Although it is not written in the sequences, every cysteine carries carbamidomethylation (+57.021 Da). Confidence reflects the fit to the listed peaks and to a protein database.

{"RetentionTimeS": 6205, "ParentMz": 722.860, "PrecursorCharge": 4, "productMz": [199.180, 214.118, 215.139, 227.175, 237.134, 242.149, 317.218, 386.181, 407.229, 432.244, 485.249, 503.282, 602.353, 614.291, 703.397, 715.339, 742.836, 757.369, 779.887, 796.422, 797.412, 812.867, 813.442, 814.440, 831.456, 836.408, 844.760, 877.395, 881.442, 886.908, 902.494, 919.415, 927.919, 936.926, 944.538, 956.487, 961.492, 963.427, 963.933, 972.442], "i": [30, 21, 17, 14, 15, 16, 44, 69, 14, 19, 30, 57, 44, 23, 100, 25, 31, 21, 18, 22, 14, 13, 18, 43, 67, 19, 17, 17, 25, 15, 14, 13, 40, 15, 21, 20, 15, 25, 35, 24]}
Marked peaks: [(317.22, "y3 +GLK"), (432.24, "y4 +D"), (503.28, "y5 +A"), (602.35, "y6 +V"), (703.40, "y7 +T"), (831.46, "y8 +Q"), (944.54, "y9 +I"), (386.18, "b3 +TFH"), (485.25, "b4 +V"), (614.29, "b5 +E"), (715.34, "b6 +T"), (742.84, "b12^2+"), (936.93, "b15^2+ +WTT"), (972.44, "b16^2+ +A"), (813.44, "y8-18"), (407.23, "y8-18^2+"), (877.40, "b14-18^2+"), (927.92, "b15-18^2+"), (963.43, "b16-18^2+"), (963.93, "b16-17^2+"), (237.13, "int HV"), (242.15, "int IQ"), (814.44, "y8-18 iso1")]
Call: TFHVETPEEREEWTTAIQTVADGLK at M+1, probability 0.90
Modifications: none
Formula: C127H195N33O44
Bond coverage: 13 of 24
Observed mass: 2887.411 Da (M+1 peak)
Order not shown by the fragments: T1-H3, P7-E12, W13-T15, G23-K25

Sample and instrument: The sample derives from Homo sapiens. The sample: material: cultured cells; fraction: HILIC fraction 10. The sample was digested using trypsin. The experiment used HCD for fragmentation.